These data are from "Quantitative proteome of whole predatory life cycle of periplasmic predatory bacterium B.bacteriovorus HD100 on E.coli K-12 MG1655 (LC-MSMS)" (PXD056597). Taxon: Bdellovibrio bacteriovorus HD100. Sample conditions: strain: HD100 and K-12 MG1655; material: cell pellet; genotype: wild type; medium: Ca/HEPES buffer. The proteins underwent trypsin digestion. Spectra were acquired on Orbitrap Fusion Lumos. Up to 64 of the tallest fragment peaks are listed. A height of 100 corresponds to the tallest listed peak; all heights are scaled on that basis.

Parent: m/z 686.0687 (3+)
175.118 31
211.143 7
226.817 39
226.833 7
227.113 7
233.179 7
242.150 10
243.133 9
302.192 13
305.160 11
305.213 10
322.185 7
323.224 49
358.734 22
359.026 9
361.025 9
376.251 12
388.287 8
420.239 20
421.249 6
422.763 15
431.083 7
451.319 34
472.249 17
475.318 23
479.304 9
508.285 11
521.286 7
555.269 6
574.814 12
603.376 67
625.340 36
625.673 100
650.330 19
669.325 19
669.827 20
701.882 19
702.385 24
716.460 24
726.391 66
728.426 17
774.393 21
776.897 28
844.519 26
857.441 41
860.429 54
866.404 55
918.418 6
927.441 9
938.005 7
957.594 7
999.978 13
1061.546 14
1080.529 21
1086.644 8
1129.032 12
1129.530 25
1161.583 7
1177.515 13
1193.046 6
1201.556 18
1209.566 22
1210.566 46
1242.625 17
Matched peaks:
m/z 451.32: y1
m/z 728.43: y3
m/z 376.25: b1
m/z 475.32: b2
m/z 603.38: b3
m/z 716.46: b4
m/z 844.52: b5
m/z 957.59: b6
m/z 1086.64: b7
m/z 305.21: whole tag
Leading candidate: [TMTpro]-AVQLQLELENYK[TMTpro] [high]
Formula: C81[13C]14H156N18[15N]4O27 | Intensity explained: 17% | Backbone bonds with an ion: 9 of 11 | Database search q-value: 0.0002 | Species: Bdellovibrio bacteriovorus | Residues the ladder does not order: L8-E9, N10-Y11